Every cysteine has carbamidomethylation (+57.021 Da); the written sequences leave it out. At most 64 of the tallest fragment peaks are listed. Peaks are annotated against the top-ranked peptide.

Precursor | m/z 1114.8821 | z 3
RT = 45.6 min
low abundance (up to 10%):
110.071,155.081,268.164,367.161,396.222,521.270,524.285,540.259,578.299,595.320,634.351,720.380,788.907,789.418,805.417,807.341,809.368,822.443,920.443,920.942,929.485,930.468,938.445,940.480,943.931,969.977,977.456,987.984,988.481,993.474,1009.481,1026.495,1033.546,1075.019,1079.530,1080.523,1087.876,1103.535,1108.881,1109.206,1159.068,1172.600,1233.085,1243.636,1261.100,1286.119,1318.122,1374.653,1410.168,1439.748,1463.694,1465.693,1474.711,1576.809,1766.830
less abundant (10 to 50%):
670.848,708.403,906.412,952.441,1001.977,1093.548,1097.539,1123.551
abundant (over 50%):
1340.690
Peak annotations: imm H 110.07; b2+ 155.08; b3+ 268.16; int(PPGD) 367.16; b4+ 396.22; y5+ 521.27; b5+ 524.29; b6-NH3+ 578.30; b6+ 595.32; y6+ 634.35; y14++ 670.85; b7+ 708.40; y15++ 720.38; y16++ 788.91; b8-NH3+ 805.42; b8+ 822.44; y9+ 929.49; y19++ 940.48; b19-NH3++ 943.93; b19++ 952.44; b20-NH3++ 993.47; b20++ 1001.98; b10-NH3+ 1009.48; b10+ 1026.50; b11-CH4SO+ 1033.55; y22++ 1075.02; b11-H2O+ 1079.53; b11-NH3+ 1080.52; prec-CH4SO+++ 1093.55; b11+ 1097.54; prec-H2O+++ 1108.88; prec-NH3+++ 1109.21; y23++ 1123.55; y24++ 1159.07; y12+ 1172.60; y13+ 1243.64; y26++ 1261.10; y27-CH4SO++ 1286.12; y27++ 1318.12; y14+ 1340.69; y28++ 1374.65; y29++ 1410.17; y15+ 1439.75; b15+ 1463.69; y30-NH3++ 1465.69; y16+ 1576.81; b18+ 1766.83
Best match: PGLQQALNGM[Oxidation]APPGDTAMHVPAGSVASHLGTTSR (very high)
Modifications: oxidation on M10
Molecular formula: C140H228N44O47S2
Calculated monoisotopic mass: 3341.6245 Da
Mass error: -0.0 ppm
Intensity explained: 85%
Cleavages seen: 19 of 33
Protein: Tumor necrosis factor ligand superfamily member 8 (TNFSF8, P32971)
Taxon: Homo sapiens
Precursor neutral mass: 3341.624 Da

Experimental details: Sample species: Homo sapiens. The spectra were recorded with HCD fragmentation.